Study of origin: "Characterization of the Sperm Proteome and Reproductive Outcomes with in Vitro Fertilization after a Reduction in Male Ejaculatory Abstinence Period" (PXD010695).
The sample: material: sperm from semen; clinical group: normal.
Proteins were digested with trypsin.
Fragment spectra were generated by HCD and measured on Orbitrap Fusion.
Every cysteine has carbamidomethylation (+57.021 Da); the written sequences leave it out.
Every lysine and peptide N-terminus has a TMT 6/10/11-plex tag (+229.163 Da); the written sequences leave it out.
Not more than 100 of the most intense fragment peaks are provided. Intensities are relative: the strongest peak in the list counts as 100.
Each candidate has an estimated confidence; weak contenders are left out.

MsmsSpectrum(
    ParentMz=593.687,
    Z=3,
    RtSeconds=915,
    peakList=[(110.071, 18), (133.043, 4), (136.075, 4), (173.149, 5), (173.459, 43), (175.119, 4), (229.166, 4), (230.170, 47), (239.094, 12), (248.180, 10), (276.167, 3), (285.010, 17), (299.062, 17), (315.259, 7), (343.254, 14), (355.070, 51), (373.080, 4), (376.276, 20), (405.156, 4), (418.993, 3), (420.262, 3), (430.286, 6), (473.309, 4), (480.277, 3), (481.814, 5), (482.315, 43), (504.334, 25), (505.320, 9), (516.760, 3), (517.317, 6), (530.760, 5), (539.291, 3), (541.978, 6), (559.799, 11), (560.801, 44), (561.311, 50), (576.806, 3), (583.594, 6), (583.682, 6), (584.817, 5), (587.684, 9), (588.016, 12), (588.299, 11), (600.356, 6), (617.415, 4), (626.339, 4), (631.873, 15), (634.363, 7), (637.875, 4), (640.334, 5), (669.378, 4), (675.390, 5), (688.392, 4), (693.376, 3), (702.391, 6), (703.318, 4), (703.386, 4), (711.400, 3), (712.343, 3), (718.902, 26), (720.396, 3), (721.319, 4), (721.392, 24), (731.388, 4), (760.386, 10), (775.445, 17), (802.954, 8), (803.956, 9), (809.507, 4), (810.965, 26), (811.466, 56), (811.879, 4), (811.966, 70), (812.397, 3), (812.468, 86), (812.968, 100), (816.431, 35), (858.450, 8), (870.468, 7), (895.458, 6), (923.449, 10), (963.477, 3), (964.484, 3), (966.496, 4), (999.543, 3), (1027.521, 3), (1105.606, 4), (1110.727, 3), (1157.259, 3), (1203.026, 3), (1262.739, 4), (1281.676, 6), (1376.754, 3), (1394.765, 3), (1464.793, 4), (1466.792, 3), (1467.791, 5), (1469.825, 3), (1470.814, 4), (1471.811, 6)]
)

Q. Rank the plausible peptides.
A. ISSPSDTKEK (prob. 99%)

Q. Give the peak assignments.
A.
* 230.170 = tag ion
* 482.315 = y4++
* 816.431 = b6
* 718.902 = y9++
* 376.276 = y1
* 631.873 = y7++
* 343.254 = b1
* 588.016 = parent-NH3+++
* 587.684 = parent-H2O+++
* 505.320 = y2
* 315.259 = a1
* 430.286 = b2
* 517.317 = b3
* 702.391 = b9++
* 675.390 = y8++
* 473.309 = y4-H2O++
* 637.875 = b8++
* 1262.739 = y7

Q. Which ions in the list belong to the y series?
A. y1, y2, y4, y7, y8 and y9.

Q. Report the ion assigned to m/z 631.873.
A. m/z 631.873 corresponds to y7++, i.e. the last 7 residues (PSDTKEK), charge 2+.

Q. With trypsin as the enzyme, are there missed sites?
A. 1 left uncut: after K8.